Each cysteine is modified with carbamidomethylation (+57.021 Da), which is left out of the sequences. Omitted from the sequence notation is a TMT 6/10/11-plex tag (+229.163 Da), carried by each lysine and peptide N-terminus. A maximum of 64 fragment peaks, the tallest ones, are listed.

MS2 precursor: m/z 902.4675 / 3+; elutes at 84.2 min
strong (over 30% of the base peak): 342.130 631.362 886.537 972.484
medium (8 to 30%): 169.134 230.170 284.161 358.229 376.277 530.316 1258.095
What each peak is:
376.277 y1
886.537 y5
358.229 b2
530.316 b4
631.362 b5
972.484 b8
284.161 int(PVS)
342.130 int(PED)
230.170 intact tag
Suggested sequence: GAATTPEDLPVSSGCFPLNWK (fairly high)
Chemical formula: C116[13C]8H191N27[15N]2O36S | Precursor mass error: -4.8 ppm | Share of listed intensity explained: 89% | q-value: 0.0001 | Protein's organism: Danio rerio | Measured neutral mass: 2704.381 Da

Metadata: The analysed material came from Danio rerio. Conditions of this sample: material: testis; time: 21 days exposure. The protein sample was treated with trypsin for digestion. Data were collected on Q Exactive.